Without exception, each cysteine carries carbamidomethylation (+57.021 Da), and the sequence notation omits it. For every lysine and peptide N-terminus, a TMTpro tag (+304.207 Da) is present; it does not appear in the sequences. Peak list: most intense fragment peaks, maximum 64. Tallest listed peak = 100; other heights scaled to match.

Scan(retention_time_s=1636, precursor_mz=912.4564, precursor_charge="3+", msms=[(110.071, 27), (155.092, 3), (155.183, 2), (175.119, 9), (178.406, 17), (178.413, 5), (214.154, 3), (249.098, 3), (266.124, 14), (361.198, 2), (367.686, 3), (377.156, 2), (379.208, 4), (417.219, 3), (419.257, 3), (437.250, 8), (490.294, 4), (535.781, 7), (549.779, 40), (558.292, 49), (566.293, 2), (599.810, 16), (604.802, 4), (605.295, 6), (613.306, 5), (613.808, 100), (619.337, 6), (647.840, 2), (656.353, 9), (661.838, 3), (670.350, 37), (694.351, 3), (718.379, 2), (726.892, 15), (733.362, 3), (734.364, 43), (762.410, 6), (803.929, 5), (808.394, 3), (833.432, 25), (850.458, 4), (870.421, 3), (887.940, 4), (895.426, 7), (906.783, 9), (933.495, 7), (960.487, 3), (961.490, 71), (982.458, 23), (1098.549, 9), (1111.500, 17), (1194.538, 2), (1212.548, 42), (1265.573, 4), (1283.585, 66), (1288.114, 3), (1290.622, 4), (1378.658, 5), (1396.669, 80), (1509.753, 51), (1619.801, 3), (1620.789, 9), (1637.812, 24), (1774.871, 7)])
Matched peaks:
- b8(2+), 613.81
- y12, 1396.67
- b6, 961.49
- y11, 1283.59
- y13, 1509.75
- b4, 734.36
- y10, 1212.55
- b7(2+), 549.78
- b9(2+), 670.35
- H immonium, 110.07
- b5, 833.43
- y14, 1637.81
- y8, 982.46
- y9, 1111.50
- b10(2+), 726.89
- int(QH), 266.12
- b7, 1098.55
- y14-17, 1620.79
- p-17(3+), 906.78
- y1, 175.12
- y3, 437.25
- y15, 1774.87
- y7, 895.43
- a6, 933.50
- b8-17(2+), 605.30
- b3, 619.34
- b11(2+), 762.41
- b12-18(2+), 803.93
- y12-18, 1378.66
- int(HQI), 379.21
- y15(2+), 887.94
- b2, 490.29
- y11-18, 1265.57
- b8-18(2+), 604.80
- b9-17(2+), 661.84
- b1, 419.26
- y6, 808.39
- y14-18, 1619.80
- y5, 694.35
- b10-17(2+), 718.38
- y4, 566.29
- y10-18, 1194.54
Best candidate: NAEDVQHQILATESSNQEYVR (confident)
Modifications: only the fixed ones; Chemical formula: C109[13C]7H184N32[15N]2O42; Precursor mass error: -0.3 ppm; Matched intensity: 84%; Bond coverage: 19 of 20; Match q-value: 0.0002; Protein's organism: Homo sapiens; Measured neutral mass: 2734.347 Da

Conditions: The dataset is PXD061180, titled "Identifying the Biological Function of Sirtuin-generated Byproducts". The biological material was derived from Homo sapiens. The sample: strain: HCT116; material: cell lysate; extract: soluble fraction after 48-58 °C heat gradient; multiplexed treatments: water control, O-acetyl-ADP-ribose, ADP-ribose, nicotinamide, NAD, AMP (1 mM each). Enzyme: trypsin. Fragmentation by HCD; spectra measured on Orbitrap Fusion Lumos.